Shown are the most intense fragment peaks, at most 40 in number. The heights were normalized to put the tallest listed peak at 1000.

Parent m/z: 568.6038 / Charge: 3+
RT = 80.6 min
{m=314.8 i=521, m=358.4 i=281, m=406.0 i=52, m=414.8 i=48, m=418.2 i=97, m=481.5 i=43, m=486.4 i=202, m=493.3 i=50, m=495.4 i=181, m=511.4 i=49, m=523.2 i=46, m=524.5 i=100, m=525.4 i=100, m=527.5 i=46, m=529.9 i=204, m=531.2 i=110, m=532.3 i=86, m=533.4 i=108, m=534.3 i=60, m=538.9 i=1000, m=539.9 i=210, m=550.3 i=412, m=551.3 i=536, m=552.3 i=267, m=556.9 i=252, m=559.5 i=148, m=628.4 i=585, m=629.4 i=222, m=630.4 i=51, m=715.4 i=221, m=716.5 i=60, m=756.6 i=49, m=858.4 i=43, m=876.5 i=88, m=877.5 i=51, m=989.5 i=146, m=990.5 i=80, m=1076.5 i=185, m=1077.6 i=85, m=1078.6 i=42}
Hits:
1. (-17.03)-QPSPSHDGSLSPLQDR, highly likely, 90%
Formula: C71H110N22O27; Explained intensity: 61%; Cleavages seen: 4 of 15; Neutral mass: 1702.790 Da
Fragment annotation:
{m=314.8 i=521 y5^2+, m=358.4 i=281 y6^2+, m=406.0 i=52 ?, m=414.8 i=48 y7^2+, m=418.2 i=97 y3, m=481.5 i=43 ?, m=486.4 i=202 b10-H2O^2+, m=493.3 i=50 ?, m=495.4 i=181 b10^2+, m=511.4 i=49 ?, m=523.2 i=46 ?, m=524.5 i=100 ?, m=525.4 i=100 ?, m=527.5 i=46 ?, m=529.9 i=204 b11-H2O^2+, m=531.2 i=110 ?, m=532.3 i=86 ?, m=533.4 i=108 ?, m=534.3 i=60 ?, m=538.9 i=1000 b11^2+, m=539.9 i=210 ?, m=550.3 i=412 ?, m=551.3 i=536 ?, m=552.3 i=267 ?, m=556.9 i=252 ?, m=559.5 i=148 ?, m=628.4 i=585 y5, m=629.4 i=222 y5 iso1, m=630.4 i=51 ?, m=715.4 i=221 y6, m=716.5 i=60 y6 iso1, m=756.6 i=49 b15-H2O^2+, m=858.4 i=43 b9-H2O, m=876.5 i=88 b9, m=877.5 i=51 b9 iso1, m=989.5 i=146 b10, m=990.5 i=80 b10 iso1, m=1076.5 i=185 b11, m=1077.6 i=85 b11 iso1, m=1078.6 i=42 ?}

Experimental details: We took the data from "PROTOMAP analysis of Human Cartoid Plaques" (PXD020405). Species: Homo sapiens. Protease for the digest: trypsin. Fragment ions were generated by CID. Low-resolution MS/MS; allow 0.5 m/z on fragment masses.